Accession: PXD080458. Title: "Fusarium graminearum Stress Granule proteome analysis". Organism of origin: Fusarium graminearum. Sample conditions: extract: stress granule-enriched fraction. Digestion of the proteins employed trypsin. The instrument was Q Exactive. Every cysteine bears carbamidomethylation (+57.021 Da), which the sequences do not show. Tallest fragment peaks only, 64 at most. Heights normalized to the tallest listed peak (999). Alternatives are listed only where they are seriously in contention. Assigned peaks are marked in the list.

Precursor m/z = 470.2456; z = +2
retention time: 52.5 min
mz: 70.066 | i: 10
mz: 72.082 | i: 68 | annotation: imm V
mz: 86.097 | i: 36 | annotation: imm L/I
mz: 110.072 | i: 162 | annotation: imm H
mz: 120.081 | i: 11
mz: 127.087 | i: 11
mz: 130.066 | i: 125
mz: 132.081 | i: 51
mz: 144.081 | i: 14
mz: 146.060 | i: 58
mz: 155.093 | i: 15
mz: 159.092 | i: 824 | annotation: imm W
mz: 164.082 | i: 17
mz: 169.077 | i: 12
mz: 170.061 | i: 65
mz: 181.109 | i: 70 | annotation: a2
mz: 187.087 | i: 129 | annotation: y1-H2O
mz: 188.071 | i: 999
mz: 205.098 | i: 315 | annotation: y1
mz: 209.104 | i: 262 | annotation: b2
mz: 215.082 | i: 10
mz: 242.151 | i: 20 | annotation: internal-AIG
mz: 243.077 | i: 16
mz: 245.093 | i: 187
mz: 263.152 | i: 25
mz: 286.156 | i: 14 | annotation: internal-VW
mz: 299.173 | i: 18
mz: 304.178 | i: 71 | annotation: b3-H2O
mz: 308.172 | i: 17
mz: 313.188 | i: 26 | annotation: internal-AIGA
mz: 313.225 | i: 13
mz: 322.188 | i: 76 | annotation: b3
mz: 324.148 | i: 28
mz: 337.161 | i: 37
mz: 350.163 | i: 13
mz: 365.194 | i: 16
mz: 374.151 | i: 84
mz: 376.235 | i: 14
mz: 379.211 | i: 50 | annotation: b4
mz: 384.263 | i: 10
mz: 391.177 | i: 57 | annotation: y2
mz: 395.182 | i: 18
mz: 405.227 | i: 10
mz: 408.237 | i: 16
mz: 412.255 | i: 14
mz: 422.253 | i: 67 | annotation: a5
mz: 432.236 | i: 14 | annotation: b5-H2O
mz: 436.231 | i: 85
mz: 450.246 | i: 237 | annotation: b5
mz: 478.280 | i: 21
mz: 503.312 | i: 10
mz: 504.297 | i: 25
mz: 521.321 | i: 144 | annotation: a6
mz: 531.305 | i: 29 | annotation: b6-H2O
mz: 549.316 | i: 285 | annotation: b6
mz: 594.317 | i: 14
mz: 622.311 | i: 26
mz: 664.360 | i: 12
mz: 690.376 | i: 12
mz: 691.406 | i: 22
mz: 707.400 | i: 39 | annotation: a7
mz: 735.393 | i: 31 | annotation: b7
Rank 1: HAIGAVWW (99%)
Elemental formula: C47H62N12O9; Calculated monoisotopic mass: 938.4763 Da; Mass error: +0.4 ppm; Intensity explained: 58%; Backbone bonds with an ion: 6 of 7; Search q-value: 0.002; Protein: Small ribosomal subunit protein uS2 (RPS0, A0A2H3HG08); Protein's organism: Gibberella zeae; Residues whose order the peaks leave open: H1-A2